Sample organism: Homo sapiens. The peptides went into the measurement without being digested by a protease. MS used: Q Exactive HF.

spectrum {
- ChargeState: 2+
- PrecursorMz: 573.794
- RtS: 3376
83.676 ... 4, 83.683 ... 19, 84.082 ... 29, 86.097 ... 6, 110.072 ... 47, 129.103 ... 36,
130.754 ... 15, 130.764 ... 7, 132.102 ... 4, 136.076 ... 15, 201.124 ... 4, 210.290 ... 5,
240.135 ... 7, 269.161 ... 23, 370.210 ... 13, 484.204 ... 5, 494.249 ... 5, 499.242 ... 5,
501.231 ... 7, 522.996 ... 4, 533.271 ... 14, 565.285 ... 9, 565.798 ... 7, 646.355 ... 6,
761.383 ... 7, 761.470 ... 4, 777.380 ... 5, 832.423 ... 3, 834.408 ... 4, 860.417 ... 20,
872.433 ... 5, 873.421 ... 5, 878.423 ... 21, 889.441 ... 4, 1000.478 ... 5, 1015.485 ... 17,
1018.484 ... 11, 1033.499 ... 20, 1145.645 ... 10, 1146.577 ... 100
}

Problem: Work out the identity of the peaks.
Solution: 132.102: y1 | 269.161: y2 | 370.210: y3 | 533.271: y4 | 646.355: y5 | 761.383: y6 | 889.441: y7 | 1018.484: y8 | 501.231: b4 | 777.380: b6 | 878.423: b7 | 1015.485: b8 | 1000.478: y8-18 | 240.135: b2-18 | 484.204: b4-17 | 860.417: b7-18 | 499.242: b8-18^2 | 565.285: parent-17^2 | 1146.577: parent | 84.082: Imm-K-17 | 86.097: Imm-L/I | 110.072: Imm-H | 136.076: Imm-Y

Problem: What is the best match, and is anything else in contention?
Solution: KEQDIYTHL, 0.99

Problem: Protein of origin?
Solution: CDK5 regulatory subunit-associated protein 2 (CDK5RAP2, Q96SN8), residues 559 to 567.

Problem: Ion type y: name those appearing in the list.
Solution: y1, y2, y3, y4, y5, y6, y7 and y8.

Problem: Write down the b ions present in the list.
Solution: b4, b6, b7 and b8.

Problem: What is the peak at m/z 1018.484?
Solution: m/z 1018.484, ion y8, the last 8 residues (EQDIYTHL), charge 1+.